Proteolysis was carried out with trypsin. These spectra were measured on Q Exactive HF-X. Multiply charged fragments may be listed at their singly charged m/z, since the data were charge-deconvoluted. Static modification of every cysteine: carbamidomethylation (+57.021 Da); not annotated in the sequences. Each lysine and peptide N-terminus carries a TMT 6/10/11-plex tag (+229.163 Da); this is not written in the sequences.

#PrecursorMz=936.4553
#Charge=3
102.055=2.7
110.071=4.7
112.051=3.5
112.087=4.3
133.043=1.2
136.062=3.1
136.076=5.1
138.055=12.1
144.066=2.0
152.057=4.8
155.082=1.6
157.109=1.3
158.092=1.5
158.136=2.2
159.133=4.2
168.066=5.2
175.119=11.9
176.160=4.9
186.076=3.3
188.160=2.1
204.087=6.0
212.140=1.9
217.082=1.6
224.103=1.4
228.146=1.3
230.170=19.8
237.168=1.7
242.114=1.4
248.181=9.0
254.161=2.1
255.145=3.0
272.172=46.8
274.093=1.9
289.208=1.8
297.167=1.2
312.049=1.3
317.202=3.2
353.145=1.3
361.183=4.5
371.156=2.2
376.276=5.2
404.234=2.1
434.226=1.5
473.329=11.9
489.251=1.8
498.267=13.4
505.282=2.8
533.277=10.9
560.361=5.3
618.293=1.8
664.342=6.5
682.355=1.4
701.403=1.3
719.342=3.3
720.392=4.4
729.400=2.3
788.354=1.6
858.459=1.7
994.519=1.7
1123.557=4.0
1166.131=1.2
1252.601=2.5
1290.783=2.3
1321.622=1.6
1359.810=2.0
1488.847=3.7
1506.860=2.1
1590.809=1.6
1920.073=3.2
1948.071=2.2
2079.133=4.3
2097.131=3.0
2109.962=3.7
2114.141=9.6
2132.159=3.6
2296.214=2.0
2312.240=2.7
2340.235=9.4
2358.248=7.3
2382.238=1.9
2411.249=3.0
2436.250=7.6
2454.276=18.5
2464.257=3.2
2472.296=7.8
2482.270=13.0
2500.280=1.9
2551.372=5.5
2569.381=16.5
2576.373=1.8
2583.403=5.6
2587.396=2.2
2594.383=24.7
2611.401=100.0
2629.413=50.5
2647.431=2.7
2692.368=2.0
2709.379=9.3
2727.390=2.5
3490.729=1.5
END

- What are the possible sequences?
  * SSEPVQHEES(ph)IRKPS(ph)PEPR, probability 99%

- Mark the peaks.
  - 175.12: y1
- 272.17: y2
- 498.27: y4
- 317.20: b1
- 404.23: b2
- 533.28: b3
- 729.40: b5
- 994.52: b7
- 1123.56: b8
- 1252.60: b9
- 157.11: y1-H2O
- 158.09: y1-NH3
- 254.16: y2-H2O
- 255.15: y2-NH3
- 664.34: y6-H3PO4
- 1290.78: y9-H3PO4
- 489.25: b7-NH3++
- 618.29: b9-NH3++
- 1321.62: b10-H3PO4
- 1590.81: b12-H3PO4
- 1948.07: b13-H3PO4
- 289.21: a1
- 505.28: a3
- 701.40: a5
- 102.06: E immonium
- 110.07: H immonium
- 112.09: R-NH3 immonium
- 230.17: intact tag

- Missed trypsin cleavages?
  1 found, after R12.

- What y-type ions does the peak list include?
  y1, y2 and y4.

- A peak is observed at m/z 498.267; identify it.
  The identity of the m/z 498.267 peak is y4: the last 4 residues (PEPR), charge 1+.

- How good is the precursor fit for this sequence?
  That is an error of -0.6 ppm, since the calculated m/z is 936.4559.